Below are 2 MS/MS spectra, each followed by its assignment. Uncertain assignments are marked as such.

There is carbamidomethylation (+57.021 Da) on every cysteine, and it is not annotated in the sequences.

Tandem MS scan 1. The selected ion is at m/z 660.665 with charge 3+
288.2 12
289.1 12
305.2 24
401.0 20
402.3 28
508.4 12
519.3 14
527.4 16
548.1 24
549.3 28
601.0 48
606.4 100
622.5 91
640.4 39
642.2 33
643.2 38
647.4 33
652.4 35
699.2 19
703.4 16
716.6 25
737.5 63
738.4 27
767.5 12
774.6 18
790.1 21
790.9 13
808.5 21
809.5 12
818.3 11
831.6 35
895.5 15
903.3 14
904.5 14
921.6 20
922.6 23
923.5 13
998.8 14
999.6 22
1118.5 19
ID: [Carbamyl]-FQQQLEQLNAMGFLNR - 75%
Interpreted peaks: 288.2 b_4++; 402.3 y_3; 549.3 y_4; 606.4 y_5; 622.5 b_10++; 703.4 y_12++; 716.6 b_12++; 737.5 y_6; 738.4 y_6 isotope; 767.5 y_13++; 790.1 b_13++; 808.5 y_7; 809.5 y_7 isotope; 831.6 y_14++; 895.5 y_15++; 922.6 y_8; 923.5 y_8 isotope

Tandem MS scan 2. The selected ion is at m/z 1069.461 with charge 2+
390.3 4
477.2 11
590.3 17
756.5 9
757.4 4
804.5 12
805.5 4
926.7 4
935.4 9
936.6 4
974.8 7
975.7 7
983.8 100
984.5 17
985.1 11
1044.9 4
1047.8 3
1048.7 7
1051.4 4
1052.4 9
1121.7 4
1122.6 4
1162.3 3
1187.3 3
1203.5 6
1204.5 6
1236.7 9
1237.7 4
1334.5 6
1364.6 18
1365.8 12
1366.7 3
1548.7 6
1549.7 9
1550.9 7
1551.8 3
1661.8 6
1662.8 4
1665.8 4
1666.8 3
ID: [Carbamyl]-EGGWDSVQDWMDVLSGGEK - 80%
Interpreted peaks: 390.3 y_4; 477.2 y_5; 590.3 y_6; 756.5 b_7-H2O; 757.4 b_7-H2O isotope; 804.5 y_8; 805.5 y_8 isotope; 926.7 y_16++; 935.4 y_9; 983.8 y_18++; 1121.7 y_10; 1203.5 b_10; 1204.5 b_10 isotope; 1236.7 y_11; 1237.7 y_11 isotope; 1334.5 b_11; 1364.6 y_12; 1365.8 y_12 isotope; 1548.7 b_13; 1661.8 b_14; 1662.8 b_14 isotope; 1665.8 y_15; 1666.8 y_15 isotope

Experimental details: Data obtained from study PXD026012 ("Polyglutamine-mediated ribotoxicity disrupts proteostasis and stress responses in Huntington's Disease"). The study's record names Homo sapiens and Mus musculus. The proteins were cleaved with trypsin. Expect fragment mass errors of up to 0.5 m/z.